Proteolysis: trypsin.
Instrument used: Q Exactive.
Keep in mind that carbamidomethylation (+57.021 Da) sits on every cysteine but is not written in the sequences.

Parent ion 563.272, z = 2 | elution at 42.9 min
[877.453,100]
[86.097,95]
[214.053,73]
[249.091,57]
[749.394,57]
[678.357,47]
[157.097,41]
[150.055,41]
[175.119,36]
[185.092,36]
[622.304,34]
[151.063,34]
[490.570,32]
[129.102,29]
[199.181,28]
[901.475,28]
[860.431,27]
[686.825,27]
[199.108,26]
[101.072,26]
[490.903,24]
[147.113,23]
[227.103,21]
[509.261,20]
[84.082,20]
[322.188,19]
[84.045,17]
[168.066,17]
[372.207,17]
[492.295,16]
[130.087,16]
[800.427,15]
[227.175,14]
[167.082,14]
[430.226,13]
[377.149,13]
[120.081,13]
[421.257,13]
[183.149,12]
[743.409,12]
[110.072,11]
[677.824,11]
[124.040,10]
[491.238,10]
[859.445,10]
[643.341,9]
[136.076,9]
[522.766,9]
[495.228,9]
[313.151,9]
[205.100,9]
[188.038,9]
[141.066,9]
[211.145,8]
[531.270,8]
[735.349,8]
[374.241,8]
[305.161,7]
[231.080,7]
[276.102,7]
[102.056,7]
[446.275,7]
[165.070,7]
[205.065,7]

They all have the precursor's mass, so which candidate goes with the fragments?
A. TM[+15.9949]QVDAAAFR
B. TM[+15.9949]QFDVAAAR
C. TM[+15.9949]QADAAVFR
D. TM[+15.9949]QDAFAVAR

Answer: C, TM[+15.9949]QADAAVFR. A count of matched b and y ions gives 6 for A, 5 for B, 9 for C and 5 for D.

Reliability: very strong, 99%
What each peak is: 877.453 y8, 249.091 b2, 749.394 y7, 678.357 y6, 175.119 y1, 185.092 b2-CH4SO, 860.431 y8-NH3, 101.072 immonium Q, 322.188 y2, 84.045 immonium Q-NH3, 492.295 y4, 430.226 y8-H2O^2+, 377.149 b3, 120.081 immonium F, 421.257 y3, 859.445 y8-H2O, 313.151 b3-CH4SO, 531.270 precursor-CH4SO^2+, 305.161 y2-NH3, 231.080 b2-H2O